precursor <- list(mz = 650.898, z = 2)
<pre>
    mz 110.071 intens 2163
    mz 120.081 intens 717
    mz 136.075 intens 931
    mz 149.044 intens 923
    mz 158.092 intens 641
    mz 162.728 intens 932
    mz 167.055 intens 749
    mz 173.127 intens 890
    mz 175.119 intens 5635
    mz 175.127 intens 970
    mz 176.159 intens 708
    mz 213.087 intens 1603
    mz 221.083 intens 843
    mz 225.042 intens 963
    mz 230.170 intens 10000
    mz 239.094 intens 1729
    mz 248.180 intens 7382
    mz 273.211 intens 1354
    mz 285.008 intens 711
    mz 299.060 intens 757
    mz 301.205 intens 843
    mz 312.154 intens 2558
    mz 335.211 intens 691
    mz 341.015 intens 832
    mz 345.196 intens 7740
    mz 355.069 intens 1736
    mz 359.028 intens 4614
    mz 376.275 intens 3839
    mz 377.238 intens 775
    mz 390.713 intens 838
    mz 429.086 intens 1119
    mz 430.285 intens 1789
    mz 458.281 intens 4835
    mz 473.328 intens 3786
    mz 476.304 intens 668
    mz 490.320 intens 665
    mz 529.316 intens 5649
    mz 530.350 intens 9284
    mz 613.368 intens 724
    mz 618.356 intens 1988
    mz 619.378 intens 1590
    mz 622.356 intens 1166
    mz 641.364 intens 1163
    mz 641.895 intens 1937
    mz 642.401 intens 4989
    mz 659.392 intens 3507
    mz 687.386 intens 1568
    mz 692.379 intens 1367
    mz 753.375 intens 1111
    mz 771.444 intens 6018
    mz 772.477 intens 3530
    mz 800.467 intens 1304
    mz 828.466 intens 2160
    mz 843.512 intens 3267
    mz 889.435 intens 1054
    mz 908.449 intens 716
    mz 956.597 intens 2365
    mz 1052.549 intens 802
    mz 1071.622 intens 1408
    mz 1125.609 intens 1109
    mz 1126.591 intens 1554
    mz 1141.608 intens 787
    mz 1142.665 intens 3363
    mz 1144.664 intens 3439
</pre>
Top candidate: (+229.16)-DIALEGPK(+229.16)
How sure: 0.99
Mods: a TMT 6/10/11-plex tag on the N-terminus and a TMT 6/10/11-plex tag on K8 | Chemical formula: C53[13C]8H103N11[15N]2O17 | Bonds covered: 7 of 7 | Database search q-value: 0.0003 | Neutral mass: 1299.781 Da | Order taken from the database: none
Marked peaks:
tag ion	230.170
b1	345.196
y1	376.275
a2	430.285
b2	458.281
y2	473.328
b3	529.316
y3	530.350
precursor-H2O++	641.895
b4	642.401
y4	659.392
b5	771.444
y5	772.477
a6	800.467
b6	828.466
y6	843.512
y7	956.597

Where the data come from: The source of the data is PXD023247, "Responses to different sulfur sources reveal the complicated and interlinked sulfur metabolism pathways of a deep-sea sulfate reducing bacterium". The sample was prepared from Oceanidesulfovibrio marinus. Sample details: run type: fraction series; strain: CS1; material: cells. The enzyme used for digestion was trypsin. The instrument was Q Exactive Plus, and the fragmentation method was HCD.